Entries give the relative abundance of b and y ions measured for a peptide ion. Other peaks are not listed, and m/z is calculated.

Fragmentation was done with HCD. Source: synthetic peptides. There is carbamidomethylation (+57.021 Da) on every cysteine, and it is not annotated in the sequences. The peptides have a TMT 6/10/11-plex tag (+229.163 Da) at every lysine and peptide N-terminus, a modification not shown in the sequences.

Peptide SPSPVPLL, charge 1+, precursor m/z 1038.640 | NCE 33
245.186,0.02 (y2); 317.202,0.33 (b1); 342.239,0.33 (y3); 414.255,0.01 (b2); 501.287,0.38 (b3);
538.360,0.07 (y5); 598.340,0.04 (b4); 625.392,0.01 (y6); 697.408,1.00 (b5); 722.445,0.14 (y7);
794.461,0.03 (b6); 907.545,0.14 (b7)

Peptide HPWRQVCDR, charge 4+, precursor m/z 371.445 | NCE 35
175.119,0.91 (y1); 184.118,0.21 (b1²⁺); 290.146,0.10 (y2); 312.178,0.02 (b5³⁺); 367.229,0.40 (b1);
372.850,0.07 (y8³⁺); 403.735,0.05 (b4²⁺); 417.206,0.17 (y6²⁺); 450.177,0.26 (y3); 510.246,1.00 (y7²⁺);
549.245,0.09 (y4); 558.772,0.28 (y8²⁺); 677.304,0.17 (y5)

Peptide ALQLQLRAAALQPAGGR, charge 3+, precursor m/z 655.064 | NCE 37
145.085,0.02 (y3²⁺); 175.119,0.47 (y1); 229.130,0.08 (y5²⁺); 232.140,0.06 (y2); 289.162,0.13 (y3);
301.207,0.43 (b1); 360.199,0.09 (y4); 414.291,0.42 (b2); 457.252,0.72 (y5); 526.843,0.18 (b7²⁺);
534.307,0.06 (y11²⁺); 542.350,1.00 (b3); 562.361,0.06 (b8²⁺); 585.310,0.16 (y6); 590.849,0.07 (y12²⁺);
597.880,0.24 (b9²⁺); 633.398,0.86 (b10²⁺); 654.878,0.13 (y13²⁺); 689.940,0.48 (b11²⁺); 698.394,0.26 (y7);
711.420,0.13 (y14²⁺); 753.970,0.56 (b12²⁺); 769.432,0.35 (y8); 775.450,0.15 (y15²⁺); 783.493,0.55 (b5);
802.496,0.05 (b13²⁺); 831.992,0.21 (y16²⁺); 838.014,0.08 (b14²⁺); 840.469,0.41 (y9); 866.525,0.09 (b15²⁺);
895.036,0.16 (b16²⁺); 896.577,0.18 (b6); 911.506,0.65 (y10); 1180.691,0.04 (y12); 1265.789,0.05 (b10);
1378.873,0.06 (b11)

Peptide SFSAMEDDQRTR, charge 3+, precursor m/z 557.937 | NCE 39
175.119,0.15 (y1); 216.638,0.01 (y3²⁺); 276.167,0.09 (y2); 280.667,1.00 (y4²⁺); 317.202,0.09 (b1);
338.180,0.29 (y5²⁺); 395.694,0.11 (y6²⁺); 460.215,0.02 (y7²⁺); 464.271,0.12 (b2); 525.735,0.02 (y8²⁺);
551.303,0.24 (b3); 560.326,0.07 (y4); 561.254,0.02 (y9²⁺); 604.770,0.03 (y10²⁺); 622.340,0.40 (b4);
675.353,0.03 (y5); 678.304,0.04 (y11²⁺); 698.822,0.03 (b10²⁺); 753.380,0.12 (b5); 790.380,0.01 (y6);
882.423,0.03 (b6); 997.450,0.08 (b7); 1112.477,0.10 (b8)

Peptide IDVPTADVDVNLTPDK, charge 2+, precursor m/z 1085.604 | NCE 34
343.254,0.14 (b1); 376.276,0.53 (y1); 458.281,1.00 (b2); 491.303,0.01 (y2); 557.350,0.56 (b3);
588.355,0.71 (y3); 654.402,0.03 (b4); 689.403,0.17 (y4); 755.450,0.05 (b5); 802.487,0.07 (y5);
826.487,0.04 (b6); 916.530,0.09 (y6); 941.514,0.16 (b7); 1015.599,0.10 (y7); 1040.583,0.04 (b8);
1130.625,0.03 (y8); 1155.609,0.13 (b9); 1229.694,0.06 (y9); 1254.678,0.05 (b10); 1344.721,0.02 (y10);
1368.721,0.04 (b11); 1415.758,0.01 (y11); 1481.805,0.03 (b12); 1582.853,0.04 (b13); 1613.858,0.08 (y13);
1712.927,0.01 (y14); 1794.932,0.01 (b15)